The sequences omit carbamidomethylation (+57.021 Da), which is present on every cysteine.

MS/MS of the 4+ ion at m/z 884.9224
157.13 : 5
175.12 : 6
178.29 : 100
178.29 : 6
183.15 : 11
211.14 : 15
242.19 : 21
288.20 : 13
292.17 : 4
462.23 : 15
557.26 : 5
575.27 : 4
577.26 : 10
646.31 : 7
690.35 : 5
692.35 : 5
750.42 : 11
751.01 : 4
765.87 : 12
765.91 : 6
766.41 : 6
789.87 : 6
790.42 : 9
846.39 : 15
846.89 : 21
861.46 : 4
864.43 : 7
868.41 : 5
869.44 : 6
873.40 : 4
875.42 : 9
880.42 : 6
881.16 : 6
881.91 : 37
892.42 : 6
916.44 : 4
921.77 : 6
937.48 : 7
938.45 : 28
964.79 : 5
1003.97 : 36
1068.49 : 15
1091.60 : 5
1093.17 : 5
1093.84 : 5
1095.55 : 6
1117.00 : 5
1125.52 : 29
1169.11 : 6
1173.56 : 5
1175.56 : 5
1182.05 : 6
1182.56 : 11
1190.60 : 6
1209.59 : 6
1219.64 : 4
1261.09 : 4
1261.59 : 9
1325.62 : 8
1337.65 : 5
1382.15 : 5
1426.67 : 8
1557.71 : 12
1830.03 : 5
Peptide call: ATSSDLAQIESALNEMIANNQDREAFNEADIR
Chance of being right: 0.99
Theoretical neutral mass: 3535.6485 Da | Bond coverage: 15 of 31 | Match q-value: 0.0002 | Protein: Galactonate operon transcriptional repressor (dgoR, P31460) | Position in protein: 117-148 | Neutral mass: 3535.660 Da
Marked peaks: 175.12 = y1; 288.20 = y2; 864.43 = y7; 846.39 = y14(2+); 881.91 = y15(2+); 938.45 = y16(2+); 1003.97 = y17(2+); 1068.49 = y18(2+); 1125.52 = y19(2+); 1182.05 = y20(2+); 1261.09 = y22(2+); 1325.62 = y23(2+); 1382.15 = y24(2+); 921.77 = y24(3+); 575.27 = b6; 646.31 = b7; 873.40 = y15-17(2+); 1117.00 = y19-17(2+); 557.26 = b6-18; 869.44 = b9-18; 880.42 = parent-18(4+); 846.89 = y14(2+)+i; 1182.56 = y20(2+)+i; 1261.59 = y22(2+)+i

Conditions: Sample from Escherichia coli. Experimental condition: fraction: peptide SEC fraction 6. The protease here was trypsin. Instrument used: Orbitrap Fusion Lumos. Fragmentation used: HCD.